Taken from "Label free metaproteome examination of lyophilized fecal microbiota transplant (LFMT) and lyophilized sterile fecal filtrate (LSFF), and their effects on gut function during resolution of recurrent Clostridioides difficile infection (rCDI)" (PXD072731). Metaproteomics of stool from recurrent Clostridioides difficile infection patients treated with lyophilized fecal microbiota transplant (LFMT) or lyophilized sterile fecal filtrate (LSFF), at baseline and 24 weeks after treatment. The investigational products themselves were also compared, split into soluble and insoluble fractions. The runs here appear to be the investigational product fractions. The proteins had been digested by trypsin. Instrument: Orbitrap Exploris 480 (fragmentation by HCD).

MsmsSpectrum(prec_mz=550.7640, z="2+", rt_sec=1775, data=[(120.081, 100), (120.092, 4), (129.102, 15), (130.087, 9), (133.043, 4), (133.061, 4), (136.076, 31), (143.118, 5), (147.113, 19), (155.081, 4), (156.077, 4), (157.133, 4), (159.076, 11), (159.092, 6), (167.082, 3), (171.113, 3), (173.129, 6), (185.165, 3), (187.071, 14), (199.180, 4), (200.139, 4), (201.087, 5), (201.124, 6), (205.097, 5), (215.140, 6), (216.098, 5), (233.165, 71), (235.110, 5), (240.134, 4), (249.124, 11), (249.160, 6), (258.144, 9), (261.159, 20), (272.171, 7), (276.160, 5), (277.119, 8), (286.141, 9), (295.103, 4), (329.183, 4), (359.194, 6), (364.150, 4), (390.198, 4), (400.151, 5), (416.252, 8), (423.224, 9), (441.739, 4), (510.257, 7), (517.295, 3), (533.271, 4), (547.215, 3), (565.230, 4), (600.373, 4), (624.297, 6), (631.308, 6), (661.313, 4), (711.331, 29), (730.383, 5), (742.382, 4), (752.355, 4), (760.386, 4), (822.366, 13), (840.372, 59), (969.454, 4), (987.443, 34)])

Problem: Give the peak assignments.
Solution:
120.081  F immonium
129.102  y1-H2O+
130.087  y1-NH3+
147.113  y1+
233.165  a2+
235.110  int. SF
249.124  int. FE-CO
258.144  y2-H2O+
261.159  b2+
276.160  y2+
277.119  int. FE
364.150  int. FES
390.198  b3+
423.224  y3+
510.257  y4+
624.297  y5+
711.331  y6+
822.366  y7-H2O+
840.372  y7+
987.443  y8+

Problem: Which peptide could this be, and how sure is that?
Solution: LFESNSFEK
Match confidence: almost certain, 99%

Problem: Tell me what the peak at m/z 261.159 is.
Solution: The identity of the m/z 261.159 peak is b2+: the first 2 residues (LF), charge 1+.